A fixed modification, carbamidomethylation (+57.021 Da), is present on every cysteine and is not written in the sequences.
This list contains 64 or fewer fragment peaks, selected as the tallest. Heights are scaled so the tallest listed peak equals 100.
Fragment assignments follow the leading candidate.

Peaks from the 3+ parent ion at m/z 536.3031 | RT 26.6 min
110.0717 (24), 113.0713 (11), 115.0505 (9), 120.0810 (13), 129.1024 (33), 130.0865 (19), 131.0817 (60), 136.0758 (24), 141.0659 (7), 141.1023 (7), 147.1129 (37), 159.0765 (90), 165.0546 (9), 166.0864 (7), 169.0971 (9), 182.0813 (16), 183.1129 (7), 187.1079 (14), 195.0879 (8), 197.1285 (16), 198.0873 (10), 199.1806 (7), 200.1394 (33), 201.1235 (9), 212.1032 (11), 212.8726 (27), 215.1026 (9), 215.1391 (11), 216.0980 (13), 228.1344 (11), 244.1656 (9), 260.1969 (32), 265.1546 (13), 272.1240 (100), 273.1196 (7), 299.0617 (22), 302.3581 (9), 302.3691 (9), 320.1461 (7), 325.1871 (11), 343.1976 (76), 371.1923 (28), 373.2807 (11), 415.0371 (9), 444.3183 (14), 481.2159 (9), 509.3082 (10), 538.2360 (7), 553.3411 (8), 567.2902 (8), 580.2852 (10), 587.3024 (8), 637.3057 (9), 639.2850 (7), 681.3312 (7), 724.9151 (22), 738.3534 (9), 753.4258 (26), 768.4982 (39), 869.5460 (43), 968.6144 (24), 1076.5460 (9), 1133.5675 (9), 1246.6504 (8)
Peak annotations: imm(H) = 110.0717, internal-GG = 115.0505, y1-H2O = 129.1024, y1-NH3 = 130.0865, a2 = 131.0817, b2-H2O = 141.0659, y1 = 147.1129, b2 = 159.0765, internal-VT-H2O = 183.1129, internal-GH = 195.0879, b3-H2O = 198.0873, internal-NI-CO = 200.1394, internal-VT = 201.1235, internal-PN = 212.1032, b3 = 216.0980, internal-NI = 228.1344, y2 = 260.1969, b4 = 273.1196, b8²⁺ = 320.1461, internal-PNI = 325.1871, y3 = 373.2807, y4 = 444.3183, internal-PNIAL = 509.3082, y10²⁺ = 553.3411, b8 = 639.2850, y15²⁺ = 724.9151, b9 = 738.3534, y16²⁺ = 753.4258, y7 = 768.4982, y8 = 869.5460, y9 = 968.6144
Top candidate: TGGGTAGHVTPNIALIK, very strong, 99%
Mods: none
Chemical formula: C70H119N21O22
Monoisotopic mass: 1605.8839 Da
Mass error: +2.2 ppm
Intensity explained: 55%
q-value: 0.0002
Neutral mass: 1605.887 Da
Specificity: one end was not made by the enzyme
Residues whose order the peaks leave open: T5-G7, P11-I13

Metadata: Organism: Legionella pneumophila. Enzyme: trypsin. Instrument: Q Exactive; fragmentation: HCD.